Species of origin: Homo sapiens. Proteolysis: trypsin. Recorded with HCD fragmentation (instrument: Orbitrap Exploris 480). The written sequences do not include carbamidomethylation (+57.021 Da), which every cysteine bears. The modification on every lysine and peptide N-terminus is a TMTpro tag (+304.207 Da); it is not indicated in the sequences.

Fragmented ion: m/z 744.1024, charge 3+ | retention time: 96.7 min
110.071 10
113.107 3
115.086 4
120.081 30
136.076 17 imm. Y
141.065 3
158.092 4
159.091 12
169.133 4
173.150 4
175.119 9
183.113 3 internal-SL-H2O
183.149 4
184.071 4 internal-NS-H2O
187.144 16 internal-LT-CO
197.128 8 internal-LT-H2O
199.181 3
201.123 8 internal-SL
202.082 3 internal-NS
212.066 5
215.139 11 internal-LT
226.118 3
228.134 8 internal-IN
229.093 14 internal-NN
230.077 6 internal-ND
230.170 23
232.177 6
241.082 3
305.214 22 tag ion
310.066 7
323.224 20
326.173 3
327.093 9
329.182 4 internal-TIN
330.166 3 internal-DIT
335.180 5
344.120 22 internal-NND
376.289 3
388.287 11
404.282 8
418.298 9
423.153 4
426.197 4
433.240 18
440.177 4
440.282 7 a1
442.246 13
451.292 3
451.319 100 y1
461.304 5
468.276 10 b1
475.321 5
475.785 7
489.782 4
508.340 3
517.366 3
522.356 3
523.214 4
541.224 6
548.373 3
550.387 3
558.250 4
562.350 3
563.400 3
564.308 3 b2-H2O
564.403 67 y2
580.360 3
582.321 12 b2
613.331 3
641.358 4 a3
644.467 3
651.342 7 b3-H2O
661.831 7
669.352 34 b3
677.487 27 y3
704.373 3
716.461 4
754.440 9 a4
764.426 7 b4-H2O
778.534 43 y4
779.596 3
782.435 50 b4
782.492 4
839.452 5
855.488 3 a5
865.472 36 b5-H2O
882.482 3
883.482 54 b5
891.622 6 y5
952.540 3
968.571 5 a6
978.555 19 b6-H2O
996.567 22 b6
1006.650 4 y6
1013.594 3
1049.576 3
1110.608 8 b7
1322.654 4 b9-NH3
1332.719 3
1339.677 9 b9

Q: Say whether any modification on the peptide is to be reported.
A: No, nothing to report.

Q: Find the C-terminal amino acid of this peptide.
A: It is lysine (K).

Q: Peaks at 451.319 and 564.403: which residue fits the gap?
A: The distance between the peaks is 113.084, which fits the residue mass of leucine or isoleucine (L/I), 113.084.

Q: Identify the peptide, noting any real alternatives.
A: YNSLTINNDITLLK (prob. 99%)

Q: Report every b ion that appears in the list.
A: b1, b2, b3, b4, b5, b6, b7 and b9.

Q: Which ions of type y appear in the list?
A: y1, y2, y3, y4, y5 and y6.